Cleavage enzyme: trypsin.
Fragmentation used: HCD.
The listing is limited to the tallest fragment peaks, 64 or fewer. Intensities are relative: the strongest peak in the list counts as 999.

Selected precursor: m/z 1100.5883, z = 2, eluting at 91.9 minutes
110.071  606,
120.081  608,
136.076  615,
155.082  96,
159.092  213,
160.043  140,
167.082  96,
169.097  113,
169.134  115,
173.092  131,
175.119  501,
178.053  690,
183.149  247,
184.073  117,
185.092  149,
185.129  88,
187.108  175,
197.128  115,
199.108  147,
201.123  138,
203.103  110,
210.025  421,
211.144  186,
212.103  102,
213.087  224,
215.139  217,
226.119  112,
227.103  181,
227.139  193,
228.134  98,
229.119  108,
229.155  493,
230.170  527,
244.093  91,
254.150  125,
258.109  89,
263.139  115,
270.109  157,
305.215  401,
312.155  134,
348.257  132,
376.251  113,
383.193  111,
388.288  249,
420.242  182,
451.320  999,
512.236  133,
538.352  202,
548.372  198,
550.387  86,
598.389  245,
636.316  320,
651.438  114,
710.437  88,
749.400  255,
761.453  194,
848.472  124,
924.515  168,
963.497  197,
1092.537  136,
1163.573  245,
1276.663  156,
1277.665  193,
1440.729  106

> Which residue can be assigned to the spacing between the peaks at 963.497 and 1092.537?
The separation is 129.040, consistent with glutamate (E) at residue mass 129.043.

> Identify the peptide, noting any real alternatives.
[TMTpro]-DTDIVDEAIYYFK[TMTpro], probability 99%

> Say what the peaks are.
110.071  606 ?,
120.081  608 immonium F,
136.076  615 immonium Y,
155.082  96 ?,
159.092  213 ?,
160.043  140 ?,
167.082  96 ?,
169.097  113 ?,
169.134  115 ?,
173.092  131 ?,
175.119  501 ?,
178.053  690 ?,
183.149  247 ?,
184.073  117 ?,
185.092  149 ?,
185.129  88 ?,
187.108  175 ?,
197.128  115 ?,
199.108  147 ?,
201.123  138 ?,
203.103  110 ?,
210.025  421 ?,
211.144  186 ?,
212.103  102 ?,
213.087  224 ?,
215.139  217 ?,
226.119  112 ?,
227.103  181 ?,
227.139  193 ?,
228.134  98 ?,
229.119  108 ?,
229.155  493 ?,
230.170  527 ?,
244.093  91 ?,
254.150  125 ?,
258.109  89 ?,
263.139  115 ?,
270.109  157 ?,
305.215  401 whole tag,
312.155  134 ?,
348.257  132 ?,
376.251  113 ?,
383.193  111 ?,
388.288  249 ?,
420.242  182 b1,
451.320  999 y1,
512.236  133 ?,
538.352  202 ?,
548.372  198 ?,
550.387  86 ?,
598.389  245 y2,
636.316  320 b3,
651.438  114 ?,
710.437  88 ?,
749.400  255 b4,
761.453  194 y3,
848.472  124 b5,
924.515  168 y4,
963.497  197 b6,
1092.537  136 b7,
1163.573  245 b8,
1276.663  156 b9,
1277.665  193 b9 13C,
1440.729  106 ?

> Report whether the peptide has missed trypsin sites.
No.

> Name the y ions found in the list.
y1, y2, y3 and y4.

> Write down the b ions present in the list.
b1, b3, b4, b5, b6, b7, b8 and b9.